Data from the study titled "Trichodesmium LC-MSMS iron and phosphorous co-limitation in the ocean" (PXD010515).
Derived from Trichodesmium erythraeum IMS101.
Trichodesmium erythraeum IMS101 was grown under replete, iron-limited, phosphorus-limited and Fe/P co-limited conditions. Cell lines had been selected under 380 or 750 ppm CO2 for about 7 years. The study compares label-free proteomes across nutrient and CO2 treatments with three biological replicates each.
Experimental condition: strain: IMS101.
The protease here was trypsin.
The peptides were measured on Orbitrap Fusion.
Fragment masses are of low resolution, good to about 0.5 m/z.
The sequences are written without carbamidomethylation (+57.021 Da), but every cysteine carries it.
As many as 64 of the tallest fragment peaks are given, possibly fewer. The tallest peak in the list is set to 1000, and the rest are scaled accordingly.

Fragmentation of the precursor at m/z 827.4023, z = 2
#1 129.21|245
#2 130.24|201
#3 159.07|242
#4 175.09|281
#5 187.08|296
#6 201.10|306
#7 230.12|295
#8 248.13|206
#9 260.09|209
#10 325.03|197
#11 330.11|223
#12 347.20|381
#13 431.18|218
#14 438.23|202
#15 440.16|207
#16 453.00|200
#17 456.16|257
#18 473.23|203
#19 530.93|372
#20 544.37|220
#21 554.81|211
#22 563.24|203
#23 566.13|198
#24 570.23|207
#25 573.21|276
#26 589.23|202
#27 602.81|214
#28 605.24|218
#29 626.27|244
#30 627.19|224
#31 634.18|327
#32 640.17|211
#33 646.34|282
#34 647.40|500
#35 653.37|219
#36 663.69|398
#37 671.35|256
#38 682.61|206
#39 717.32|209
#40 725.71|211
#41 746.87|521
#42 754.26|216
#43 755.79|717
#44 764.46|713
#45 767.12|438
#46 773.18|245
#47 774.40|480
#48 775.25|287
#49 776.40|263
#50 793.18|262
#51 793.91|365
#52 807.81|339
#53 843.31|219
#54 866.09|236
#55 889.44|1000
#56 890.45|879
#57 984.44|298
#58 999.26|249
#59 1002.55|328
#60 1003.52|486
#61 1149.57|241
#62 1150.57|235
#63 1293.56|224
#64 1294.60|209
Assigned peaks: 260.09 -> y2; 347.20 -> y3; 589.23 -> y5; 646.34 -> y6; 717.32 -> y7; 774.40 -> y8; 889.44 -> y9; 1002.55 -> y10; 1149.57 -> y11; 1293.56 -> y13; 647.40 -> y13++; 187.08 -> b2; 330.11 -> y3-NH3; 634.18 -> b7-H2O; 159.07 -> a2; 775.25 -> y8 isotope; 1294.60 -> y13 isotope
Best candidate: ADSSGSFIDGAGLESLK
Confidence: high
Competing matches: none
Explained intensity: 29%
Cleavages seen: 11 of 16
Protein: Phycobilisome protein (Tery_0984, Q117G0)
Species: Trichodesmium erythraeum
Termini: one end was not made by the enzyme
Order taken from the database: A1-D2, G5-S6, L13-E14, L16-K17